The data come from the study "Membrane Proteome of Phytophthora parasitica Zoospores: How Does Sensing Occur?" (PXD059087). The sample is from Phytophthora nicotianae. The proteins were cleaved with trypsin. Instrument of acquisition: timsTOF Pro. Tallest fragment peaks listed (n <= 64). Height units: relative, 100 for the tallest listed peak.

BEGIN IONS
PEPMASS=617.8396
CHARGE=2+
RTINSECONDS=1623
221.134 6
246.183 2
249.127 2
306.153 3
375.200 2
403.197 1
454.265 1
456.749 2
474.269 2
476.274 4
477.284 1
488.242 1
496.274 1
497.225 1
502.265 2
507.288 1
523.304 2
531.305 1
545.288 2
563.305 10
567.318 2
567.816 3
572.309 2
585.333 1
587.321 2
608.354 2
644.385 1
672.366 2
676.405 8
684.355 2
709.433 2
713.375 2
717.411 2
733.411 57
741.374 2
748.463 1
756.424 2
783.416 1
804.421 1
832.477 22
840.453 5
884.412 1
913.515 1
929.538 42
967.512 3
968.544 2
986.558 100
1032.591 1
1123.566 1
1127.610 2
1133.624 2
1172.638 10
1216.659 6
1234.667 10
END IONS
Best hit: TFGPVGLSTEVK, 0.99
PTMs: none
Formula: C56H91N13O18
Precursor error: +3.4 ppm
Share of listed intensity explained: 76%
Bond coverage: 8 of 11
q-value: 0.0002
Assigned peaks:
246.183,y2
249.127,b2
403.197,b4
454.265,internal PVGLS
456.749,y9-17(2+)
474.269,a5
476.274,y4
502.265,b5
545.288,y5-18
563.305,y5
567.318,y11(2+)
672.366,b7
733.411,y7
832.477,y8
929.538,y9
968.544,y10-18
986.558,y10
1133.624,y11
1234.667,precursor